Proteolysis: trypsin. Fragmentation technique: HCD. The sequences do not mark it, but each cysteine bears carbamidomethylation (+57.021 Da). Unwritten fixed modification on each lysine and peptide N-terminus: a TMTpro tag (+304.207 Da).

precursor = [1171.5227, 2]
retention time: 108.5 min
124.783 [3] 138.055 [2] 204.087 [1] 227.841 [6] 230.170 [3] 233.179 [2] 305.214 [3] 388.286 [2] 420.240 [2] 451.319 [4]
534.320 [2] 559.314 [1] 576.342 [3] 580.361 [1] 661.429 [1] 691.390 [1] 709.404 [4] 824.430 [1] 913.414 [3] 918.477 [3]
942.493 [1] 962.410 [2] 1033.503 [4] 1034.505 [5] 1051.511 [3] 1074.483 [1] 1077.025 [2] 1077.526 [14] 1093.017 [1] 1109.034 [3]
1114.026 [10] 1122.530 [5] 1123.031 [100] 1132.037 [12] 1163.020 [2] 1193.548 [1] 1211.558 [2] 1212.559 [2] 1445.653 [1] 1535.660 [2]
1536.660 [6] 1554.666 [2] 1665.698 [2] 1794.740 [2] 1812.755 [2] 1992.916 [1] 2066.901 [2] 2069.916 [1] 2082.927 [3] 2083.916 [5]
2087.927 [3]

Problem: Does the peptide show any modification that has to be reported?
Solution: Yes; phosphorylation on S5.

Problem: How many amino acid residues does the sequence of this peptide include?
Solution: Length: 13 residues.

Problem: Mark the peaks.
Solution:
* 451.319 = y1
* 580.361 = y2
* 709.404 = y3
* 824.430 = y4
* 1211.558 = y7
* 420.240 = b1
* 576.342 = b2
* 691.390 = y3-18
* 1193.548 = y7-18
* 559.314 = b2-17
* 918.477 = b5-98
* 1033.503 = b6-98
* 1535.660 = b10-98
* 661.429 = a3
* 1122.530 = prec-98^2
* 305.214 = tag ion
* 1034.505 = b6-98 isotope
* 1212.559 = y7 isotope

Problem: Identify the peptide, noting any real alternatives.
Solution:
1) DRICS[+79.9663]DEEEDEEK: confident

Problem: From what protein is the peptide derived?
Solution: Ubinuclein-1 (UBN1, Q9NPG3), residues 489 to 501.